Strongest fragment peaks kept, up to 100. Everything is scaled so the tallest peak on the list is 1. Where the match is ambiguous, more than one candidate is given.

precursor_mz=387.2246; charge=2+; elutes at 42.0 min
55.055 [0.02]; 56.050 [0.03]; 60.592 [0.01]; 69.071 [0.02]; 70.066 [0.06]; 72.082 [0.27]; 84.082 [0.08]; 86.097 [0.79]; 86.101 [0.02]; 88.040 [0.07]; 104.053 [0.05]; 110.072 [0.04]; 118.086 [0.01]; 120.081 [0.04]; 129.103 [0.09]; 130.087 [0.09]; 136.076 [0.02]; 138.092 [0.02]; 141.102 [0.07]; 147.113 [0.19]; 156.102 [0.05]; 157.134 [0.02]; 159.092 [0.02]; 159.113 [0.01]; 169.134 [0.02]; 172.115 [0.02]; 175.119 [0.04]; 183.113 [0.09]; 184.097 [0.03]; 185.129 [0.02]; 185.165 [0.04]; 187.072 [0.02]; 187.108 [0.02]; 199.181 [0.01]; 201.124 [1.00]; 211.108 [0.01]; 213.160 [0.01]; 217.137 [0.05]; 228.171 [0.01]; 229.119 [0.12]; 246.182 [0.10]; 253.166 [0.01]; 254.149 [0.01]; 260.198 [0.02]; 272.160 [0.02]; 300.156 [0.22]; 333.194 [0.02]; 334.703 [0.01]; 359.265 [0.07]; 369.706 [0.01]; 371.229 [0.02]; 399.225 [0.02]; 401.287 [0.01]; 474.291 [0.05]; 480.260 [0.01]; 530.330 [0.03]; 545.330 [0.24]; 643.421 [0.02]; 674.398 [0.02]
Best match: DLADLVK (very high)
Precursor error: +2.0 ppm | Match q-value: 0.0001 | Residues the ladder does not order: D1-L2
Peak annotations: 72.082 = imm V | 84.082 = imm K-NH3 | 86.097 = imm L/I | 88.040 = a1 | 129.103 = y1-H2O | 130.087 = y1-NH3 | 147.113 = y1 | 157.134 = int LA-CO | 185.129 = int LA | 185.165 = int LV-CO | 187.072 = int AD | 201.124 = a2 | 211.108 = b2-H2O | 213.160 = int LV | 228.171 = y2-H2O | 229.119 = b2 | 246.182 = y2 | 272.160 = a3 | 300.156 = b3 | 359.265 = y3 | 399.225 = int ADLV | 474.291 = y4 | 545.330 = y5

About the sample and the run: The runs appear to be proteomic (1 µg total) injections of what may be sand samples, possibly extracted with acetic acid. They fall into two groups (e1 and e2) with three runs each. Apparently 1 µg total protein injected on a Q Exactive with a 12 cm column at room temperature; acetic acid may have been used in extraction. Enzyme used for proteolysis: trypsin. The technique used to fragment the peptides was HCD.